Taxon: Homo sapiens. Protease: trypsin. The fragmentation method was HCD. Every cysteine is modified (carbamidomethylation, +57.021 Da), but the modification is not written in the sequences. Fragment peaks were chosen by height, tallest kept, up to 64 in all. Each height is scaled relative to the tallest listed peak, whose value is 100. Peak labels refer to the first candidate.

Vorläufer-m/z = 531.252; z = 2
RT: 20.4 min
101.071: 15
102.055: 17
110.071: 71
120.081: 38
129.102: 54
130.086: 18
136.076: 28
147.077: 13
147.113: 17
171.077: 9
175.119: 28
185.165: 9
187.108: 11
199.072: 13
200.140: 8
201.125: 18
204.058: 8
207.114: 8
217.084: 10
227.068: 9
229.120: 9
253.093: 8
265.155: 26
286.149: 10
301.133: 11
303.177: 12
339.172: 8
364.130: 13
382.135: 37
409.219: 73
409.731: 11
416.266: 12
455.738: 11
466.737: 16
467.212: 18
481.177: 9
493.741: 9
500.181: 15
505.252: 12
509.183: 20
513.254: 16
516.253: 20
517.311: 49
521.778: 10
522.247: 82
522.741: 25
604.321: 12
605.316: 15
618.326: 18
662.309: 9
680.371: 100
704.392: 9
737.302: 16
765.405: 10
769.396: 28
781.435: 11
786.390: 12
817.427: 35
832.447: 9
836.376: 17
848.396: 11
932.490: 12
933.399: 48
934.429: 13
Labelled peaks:
| m/z | ion |
|---|---|
| 175.119 | y_1 |
| 303.177 | y_2 |
| 416.266 | y_3 |
| 517.311 | y_4 |
| 680.371 | y_5 |
| 817.427 | y_6 |
| 409.219 | y_6 2+ |
| 466.737 | y_7 2+ |
| 382.135 | b_3 |
| 286.149 | y_2-NH3 |
| 227.068 | b_2-H2O |
| 364.130 | b_3-H2O |
| 102.055 | a_1 |
| 217.084 | a_2 |
| 522.247 | precursor-H2O 2+ |
| 522.741 | precursor-NH3 2+ |
| 253.093 | int. DH |
| 101.071 | immonium Q |
| 110.071 | immonium H |
| 136.076 | immonium Y |
Best match: [Acetyl]-SDHYTIQR
How sure: high, 99%
Mods: acetylation on the N-terminus | Share of listed intensity explained: 49% | From protein: Palladin (PALLD, Q8WX93) | Protein positions: 1045-1052 | Organism: Homo sapiens | Measured neutral mass: 1060.489 Da | Residues whose order the peaks leave open: none